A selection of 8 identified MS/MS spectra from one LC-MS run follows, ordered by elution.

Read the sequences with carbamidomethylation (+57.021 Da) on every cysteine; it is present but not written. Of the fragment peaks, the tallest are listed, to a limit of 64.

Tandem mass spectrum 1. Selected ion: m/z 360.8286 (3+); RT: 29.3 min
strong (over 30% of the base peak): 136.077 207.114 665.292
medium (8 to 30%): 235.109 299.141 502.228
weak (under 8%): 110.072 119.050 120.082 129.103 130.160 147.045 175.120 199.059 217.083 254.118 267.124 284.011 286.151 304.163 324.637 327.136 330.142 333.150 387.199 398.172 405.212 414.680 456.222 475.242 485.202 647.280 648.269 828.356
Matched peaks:
mz,ion
175.120,y1 +R
304.163,y2 +E
405.212,y3 +T
235.109,b2 +YA
398.172,b3 +Y
286.151,y2-H2O
387.199,y3-H2O
502.228,y4-H2O
665.292,y5-H2O
333.150,y5-H2O^2
828.356,y6-H2O
414.680,y6-H2O^2
207.114,a2
217.083,DT internal
299.141,YY-CO internal
327.136,YY internal
136.077,immonium Y
Interpretation: YAYYDTER
Match confidence: firm
Formula: C49H65N11O17 | Calculated mass: 1079.4560 Da | Bond coverage: 5 of 7 | Measured neutral mass: 1079.464 Da

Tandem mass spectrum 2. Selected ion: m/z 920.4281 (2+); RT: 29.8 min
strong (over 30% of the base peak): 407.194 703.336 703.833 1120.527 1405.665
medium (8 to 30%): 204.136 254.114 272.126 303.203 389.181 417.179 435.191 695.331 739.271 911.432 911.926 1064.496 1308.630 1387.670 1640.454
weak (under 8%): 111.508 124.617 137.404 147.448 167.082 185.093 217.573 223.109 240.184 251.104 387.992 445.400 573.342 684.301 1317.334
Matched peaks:
mz,ion
204.136,y2 +GK
303.203,y3 +V
573.342,y6 +AAQ
1120.527,y12
1405.665,y15 +PST
703.336,y15^2
185.093,b2 +PS
272.126,b3 +S
435.191,b4 +Y
167.082,b2-H2O
254.114,b3-H2O
417.179,b4-H2O
407.194,a4
223.109,SY-CO internal
251.104,SY internal
703.833,y15^2 M+1
Interpretation: PSSYPSTGSSSNDAAQVGK
Match confidence: good
Formula: C75H118N22O32 | Calculated mass: 1838.8282 Da | Bond coverage: 7 of 18 | Measured neutral mass: 1838.842 Da

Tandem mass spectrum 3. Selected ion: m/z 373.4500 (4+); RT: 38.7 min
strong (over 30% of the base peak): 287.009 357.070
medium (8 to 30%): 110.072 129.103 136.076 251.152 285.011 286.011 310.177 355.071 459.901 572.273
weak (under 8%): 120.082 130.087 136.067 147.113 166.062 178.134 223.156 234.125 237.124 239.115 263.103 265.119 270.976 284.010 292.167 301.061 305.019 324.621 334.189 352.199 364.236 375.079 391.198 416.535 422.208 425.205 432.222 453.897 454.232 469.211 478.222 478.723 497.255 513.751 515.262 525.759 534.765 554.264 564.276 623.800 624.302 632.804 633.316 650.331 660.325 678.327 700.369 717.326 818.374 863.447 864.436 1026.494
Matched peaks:
mz,ion
147.113,y1 +K
310.177,y2 +Y
425.205,y3 +D
572.273,y4 +F
700.369,y5 +K
234.125,y5^3
432.222,y6^2 +Y
1026.494,y7 +Y
513.751,y7^2
564.276,y8^2 +T
632.804,y9^2 +H
422.208,y9^3
459.901,y10^3 +L
364.236,b3 +ILH
129.103,y1-H2O
130.087,y1-NH3
292.167,y2-H2O
554.264,y4-H2O
623.800,y9-H2O^2
334.189,LHT-H2O internal
352.199,LHT internal
391.198,KFD internal
515.262,LHTY internal
110.072,immonium H
120.082,immonium F
136.076,immonium Y
624.302,y9-H2O^2 M+1
Interpretation: ILHTYYKFDYK
Match confidence: firm
Formula: C74H103N15O18 | Calculated mass: 1489.7606 Da | Bond coverage: 10 of 10 | Measured neutral mass: 1489.771 Da

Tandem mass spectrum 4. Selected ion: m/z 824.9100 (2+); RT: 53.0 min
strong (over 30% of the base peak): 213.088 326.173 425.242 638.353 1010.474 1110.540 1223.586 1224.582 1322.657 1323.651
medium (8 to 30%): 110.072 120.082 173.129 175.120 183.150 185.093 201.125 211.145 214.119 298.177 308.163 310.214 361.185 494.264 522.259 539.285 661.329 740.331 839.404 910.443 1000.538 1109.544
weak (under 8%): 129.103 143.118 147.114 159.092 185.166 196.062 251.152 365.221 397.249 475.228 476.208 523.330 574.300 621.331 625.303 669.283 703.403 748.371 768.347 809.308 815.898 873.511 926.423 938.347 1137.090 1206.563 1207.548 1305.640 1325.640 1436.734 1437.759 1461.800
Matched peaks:
mz,ion
175.120,y1 +R
361.185,y3 +GE
475.228,y4 +N
574.300,y5 +V
661.329,y6 +S
1010.474,y8 +WY
1109.544,y9 +V
1223.586,y10 +N
1322.657,y11 +V
213.088,b2 +DP
326.173,b3 +I
425.242,b4 +V
539.285,b5 +N
638.353,b6 +V
1206.563,y10-NH3
1305.640,y11-NH3
308.163,b3-H2O
522.259,b5-NH3
621.331,b6-NH3
185.093,a2
298.177,a3
397.249,a4
815.898,prec-NH3^2
183.150,PI-CO internal
211.145,PI internal
214.119,VN internal
310.214,PIV internal
523.330,PIVNV internal
159.092,immonium W
1110.540,y9 M+1
1224.582,y10 M+1
1323.651,y11 M+1
Interpretation: DPIVNVWYSVNGER selected as M+1
Match confidence: good
Formula: C74H110N20O23 | Calculated mass: 1646.8053 Da | Bond coverage: 10 of 13 | Measured neutral mass: 1647.805 Da (M+1 peak)

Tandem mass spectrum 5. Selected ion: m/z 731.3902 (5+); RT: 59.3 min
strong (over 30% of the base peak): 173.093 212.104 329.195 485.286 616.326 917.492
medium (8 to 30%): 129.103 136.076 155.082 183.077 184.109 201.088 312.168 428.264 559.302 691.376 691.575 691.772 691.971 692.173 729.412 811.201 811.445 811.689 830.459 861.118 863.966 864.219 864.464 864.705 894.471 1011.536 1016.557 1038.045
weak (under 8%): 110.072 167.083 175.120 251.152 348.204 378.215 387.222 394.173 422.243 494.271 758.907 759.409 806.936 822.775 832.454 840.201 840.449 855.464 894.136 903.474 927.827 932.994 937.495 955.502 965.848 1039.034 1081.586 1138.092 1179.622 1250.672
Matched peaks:
mz,ion
175.120,y1 +R
329.195,y3 +PG
428.264,y4 +V
485.286,y5 +G
616.326,y6 +M
729.412,y7 +L
830.459,y8 +T
917.492,y9 +S
1016.557,y10 +V
1179.622,y11 +Y
1250.672,y12 +A
855.464,y16^2
822.775,y23^3
861.118,y24^3 +D
894.136,y25^3 +V
927.827,y26^3 +T
691.376,y32^5
201.088,b2 +EA
1138.092,b21^2
312.168,y3-NH3
183.077,b2-H2O
394.173,b4-H2O
955.502,b9-H2O
173.093,a2
155.082,PG internal
184.109,PN-CO internal
212.104,PN internal
251.152,IH internal
348.204,PIH internal
422.243,PNPI internal
559.302,PNPIH internal
110.072,immonium H
136.076,immonium Y
691.575,y32^5 M+1
691.772,y32^5 M+2
691.971,y32^5 M+3
894.471,y25^3 M+1
Interpretation: EAPNPIHLTVDTSLQNGRMSIKAYVSTLMGVPGR
Match confidence: firm
Formula: C158H262N46O49S2 | Calculated mass: 3651.8865 Da | Bond coverage: 18 of 33 | Measured neutral mass: 3651.915 Da

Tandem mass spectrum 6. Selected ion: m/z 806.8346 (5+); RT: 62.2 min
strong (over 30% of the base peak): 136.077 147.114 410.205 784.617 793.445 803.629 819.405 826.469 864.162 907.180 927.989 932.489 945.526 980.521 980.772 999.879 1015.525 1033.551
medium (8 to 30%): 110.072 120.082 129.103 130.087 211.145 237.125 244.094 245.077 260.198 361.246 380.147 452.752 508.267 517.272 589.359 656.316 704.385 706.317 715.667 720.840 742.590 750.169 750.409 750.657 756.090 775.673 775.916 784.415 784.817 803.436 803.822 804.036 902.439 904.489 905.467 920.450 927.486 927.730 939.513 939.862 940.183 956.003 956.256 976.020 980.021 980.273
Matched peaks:
mz,ion
147.114,y1 +K
260.198,y2 +I
361.246,y3 +T
589.359,y5 +EV
905.467,y8 +SND
793.445,y20^3
826.469,y21^3 +V
864.162,y22^3 +L
907.180,y23^3 +E
945.526,y24^3 +D
999.879,y25^3 +Y
211.145,b2 +IP
819.405,b7
410.205,b7^2
932.489,b8 +I
517.272,b9^2 +T
656.316,b11^2 +YD
720.840,b12^2 +E
129.103,y1-H2O
130.087,y1-NH3
1015.525,b9-H2O
508.267,b9-H2O^2
904.489,a8
244.094,NE internal
245.077,ED internal
380.147,TYD internal
706.317,PIHNED internal
110.072,immonium H
120.082,immonium F
136.077,immonium Y
Interpretation: IPIHNEDITYDELVLMMQRVFRGKLLSNDEVTIK
Match confidence: good
Formula: C179H293N47O54S2 | Calculated mass: 4029.1067 Da | Bond coverage: 14 of 33 | Measured neutral mass: 4029.137 Da

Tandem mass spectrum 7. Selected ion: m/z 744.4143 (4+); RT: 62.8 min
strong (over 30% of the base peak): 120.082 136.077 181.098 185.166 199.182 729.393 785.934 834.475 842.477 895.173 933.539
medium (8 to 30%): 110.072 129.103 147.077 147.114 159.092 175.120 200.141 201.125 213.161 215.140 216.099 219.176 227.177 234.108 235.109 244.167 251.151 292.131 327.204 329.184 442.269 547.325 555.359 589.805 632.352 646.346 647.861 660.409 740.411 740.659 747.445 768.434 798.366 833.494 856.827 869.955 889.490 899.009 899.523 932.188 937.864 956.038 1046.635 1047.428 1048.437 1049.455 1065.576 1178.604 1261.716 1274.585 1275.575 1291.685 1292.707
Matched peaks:
mz,ion
175.120,y1 +R
647.861,y10^2
729.393,y11^2 +Y
785.934,y12^2 +L
842.477,y13^2 +L
956.038,y15^2 +NI
856.827,y21^3
895.173,y22^3 +D
937.864,y23^3 +Q
292.131,b2 +YQ
1178.604,b10
589.805,b10^2
1291.685,b11 +I
646.346,b11^2
199.182,IL-CO internal
227.177,IL internal
120.082,immonium F
136.077,immonium Y
Interpretation: YQDAIRVFANILLYIQRTKSMFQR
Match confidence: good
Formula: C136H216N38O35S | Calculated mass: 2973.6011 Da | Bond coverage: 10 of 23 | Measured neutral mass: 2973.628 Da

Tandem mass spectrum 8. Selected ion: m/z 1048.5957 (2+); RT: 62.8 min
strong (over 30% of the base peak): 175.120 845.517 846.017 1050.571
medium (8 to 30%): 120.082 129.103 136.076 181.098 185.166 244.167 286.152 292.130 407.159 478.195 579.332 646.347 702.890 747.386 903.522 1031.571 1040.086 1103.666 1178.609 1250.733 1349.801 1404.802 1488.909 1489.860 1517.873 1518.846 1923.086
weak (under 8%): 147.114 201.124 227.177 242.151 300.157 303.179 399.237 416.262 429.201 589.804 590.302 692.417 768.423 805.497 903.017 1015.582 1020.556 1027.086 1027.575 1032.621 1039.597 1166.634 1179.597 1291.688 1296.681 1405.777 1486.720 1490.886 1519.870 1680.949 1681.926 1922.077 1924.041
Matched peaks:
mz,ion
175.120,y1 +R
303.179,y2 +Q
416.262,y3 +I
579.332,y4 +Y
692.417,y5 +L
805.497,y6 +L
1032.621,y8 +NI
1103.666,y9 +A
1250.733,y10 +F
1349.801,y11 +V
845.517,y14^2 +AIR
292.130,b2 +YQ
407.159,b3 +D
478.195,b4 +A
747.386,b6 +IR
1178.609,b10
589.804,b10^2
1291.688,b11 +I
646.347,b11^2
702.890,b12^2 +L
1517.873,b13 +L
1922.077,b16 +YIQ
286.152,y2-NH3
399.237,y3-NH3
1489.860,a13
1039.597,prec-H2O^2
1040.086,prec-NH3^2
227.177,IL internal
242.151,IQ internal
300.157,DAI internal
120.082,immonium F
136.076,immonium Y
590.302,b10^2 M+1
846.017,y14^2 M+1
1923.086,b16 M+1
Interpretation: YQDAIRVFANILLYIQR
Match confidence: firm
Formula: C98H154N26O25 | Calculated mass: 2095.1578 Da | Bond coverage: 14 of 16 | Measured neutral mass: 2095.177 Da

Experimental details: The biological material was derived from Homo sapiens. The enzyme used for digestion was trypsin. Note that fragmentation was by HCD.